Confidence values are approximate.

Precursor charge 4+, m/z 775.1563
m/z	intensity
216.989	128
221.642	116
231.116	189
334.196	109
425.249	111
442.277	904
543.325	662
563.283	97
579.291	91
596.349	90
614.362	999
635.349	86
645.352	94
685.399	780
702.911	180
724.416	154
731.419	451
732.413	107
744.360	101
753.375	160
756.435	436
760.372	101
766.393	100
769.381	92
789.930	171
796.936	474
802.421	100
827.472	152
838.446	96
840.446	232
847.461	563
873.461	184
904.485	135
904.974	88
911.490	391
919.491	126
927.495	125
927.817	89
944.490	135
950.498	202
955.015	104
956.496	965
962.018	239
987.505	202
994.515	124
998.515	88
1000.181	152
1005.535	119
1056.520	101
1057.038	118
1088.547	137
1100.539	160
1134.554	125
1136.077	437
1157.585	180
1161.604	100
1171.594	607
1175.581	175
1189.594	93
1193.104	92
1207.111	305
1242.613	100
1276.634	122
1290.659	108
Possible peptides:
* VMSTQRVANTSTQTMGPR(me)PAAAAAAATPAVR (80%)
Measured neutral mass: 3096.596 Da
Annotated peaks:
221.64	y4(2+)
231.12	b2
334.20	y7-18(2+)
425.25	y4-17
442.28	y4
543.33	y5
579.29	b11-18(2+)
596.35	y6-18
614.36	y6
685.40	y7
702.91	y15(2+)
731.42	y16(2+)
744.36	b14-18(2+)
753.38	b14(2+)
756.44	y8
796.94	y17(2+)
802.42	b7
827.47	y9
838.45	y18-18(2+)
847.46	y18(2+)
873.46	b8
911.49	y19(2+)
927.50	y28(3+)
956.50	y29(3+)
962.02	y20(2+)
987.51	b9
1000.18	y30(3+)
1005.54	y21(2+)
1056.52	b20-17(2+)
1088.55	b10
1100.54	b21(2+)
1136.08	b22(2+)
1157.59	b11-18
1171.59	b23(2+)
1175.58	b11
1207.11	b24(2+)
1242.61	b25(2+)
1276.63	b12

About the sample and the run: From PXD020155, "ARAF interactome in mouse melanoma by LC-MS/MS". Species sampled: Mus musculus. Experimental condition: strain: NRAS-mutated mouse melanoma cells; material: cultured melanoma cells; medium: HAM F-12 with 10% fetal bovine serum; extract: anti-ARAF immunoprecipitation, on-bead tryptic digest. Digest: trypsin. Fragmentation by HCD; spectra measured on Q Exactive HF-X.